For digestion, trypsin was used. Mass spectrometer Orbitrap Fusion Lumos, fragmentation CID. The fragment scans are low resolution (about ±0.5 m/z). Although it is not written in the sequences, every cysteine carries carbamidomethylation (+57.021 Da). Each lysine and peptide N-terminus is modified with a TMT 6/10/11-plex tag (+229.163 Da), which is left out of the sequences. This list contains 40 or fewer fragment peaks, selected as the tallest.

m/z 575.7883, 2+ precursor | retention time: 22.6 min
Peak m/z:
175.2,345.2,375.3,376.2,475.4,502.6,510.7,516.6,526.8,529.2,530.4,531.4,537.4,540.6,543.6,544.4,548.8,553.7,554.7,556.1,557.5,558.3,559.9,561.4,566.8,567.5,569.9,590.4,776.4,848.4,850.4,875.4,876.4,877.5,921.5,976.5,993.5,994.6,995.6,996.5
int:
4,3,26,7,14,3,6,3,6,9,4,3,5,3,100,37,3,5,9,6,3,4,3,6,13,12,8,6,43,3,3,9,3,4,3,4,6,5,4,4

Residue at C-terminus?
Arginine, written R.

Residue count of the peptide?
Its length is 8 residues.

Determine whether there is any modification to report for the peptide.
No modifications to list.

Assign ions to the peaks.
175.2 (y1), 375.3 (y3), 376.2 (y3 isotope), 561.4 (y5), 566.8 (p-H2O²⁺), 590.4 (b3), 776.4 (b5), 850.4 (y7), 875.4 (b6), 876.4 (b6 isotope), 976.5 (b7)

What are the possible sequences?
ACEADVTR (firm, 99%)